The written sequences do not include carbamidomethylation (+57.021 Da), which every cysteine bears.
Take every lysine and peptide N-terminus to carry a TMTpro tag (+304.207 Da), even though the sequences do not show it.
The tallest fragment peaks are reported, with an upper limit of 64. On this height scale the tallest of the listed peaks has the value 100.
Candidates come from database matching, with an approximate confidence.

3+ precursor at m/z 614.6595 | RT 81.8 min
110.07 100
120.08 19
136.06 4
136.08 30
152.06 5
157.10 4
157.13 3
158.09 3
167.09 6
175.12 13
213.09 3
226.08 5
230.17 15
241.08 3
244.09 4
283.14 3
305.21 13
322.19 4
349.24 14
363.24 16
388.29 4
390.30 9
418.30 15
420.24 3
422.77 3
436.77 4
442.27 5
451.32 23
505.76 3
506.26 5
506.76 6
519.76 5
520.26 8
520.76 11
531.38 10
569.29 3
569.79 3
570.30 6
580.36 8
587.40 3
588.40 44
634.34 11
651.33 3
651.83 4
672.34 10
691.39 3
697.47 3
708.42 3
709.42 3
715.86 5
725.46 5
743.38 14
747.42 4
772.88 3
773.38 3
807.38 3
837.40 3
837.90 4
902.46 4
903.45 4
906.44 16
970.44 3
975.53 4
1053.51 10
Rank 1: IIGHFYASQM(+15.99)AQR (confident, 99%)
Mods: oxidation on M10; Molecular formula: C76[13C]7H129N21[15N]2O22S; Monoisotopic mass: 1840.9579 Da; Matched intensity: 59%; Cleavages seen: 7 of 12; Organism: Homo sapiens; Neutral mass: 1840.957 Da; Stretches of unproven order: A7-Q12
Annotation:
immonium H 110.07
b3 588.40
immonium Y 136.08
immonium F 120.08
y8-CH4SO 906.44
b4^2+ 363.24
b1 418.30
y7-CH4SO 743.38
y1 175.12
whole tag 305.21
y9-CH4SO 1053.51
y6-CH4SO 672.34
b2 531.38
a1 390.30
b4 725.46
b5^2+ 436.77
y1-NH3 158.09
y8 970.44
y7 807.38
a4 697.47

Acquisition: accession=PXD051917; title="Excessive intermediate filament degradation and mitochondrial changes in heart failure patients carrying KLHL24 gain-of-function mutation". The sample originates from Homo sapiens. The enzyme used for digestion was trypsin. Mass spectrometer Orbitrap Exploris 480, fragmentation HCD.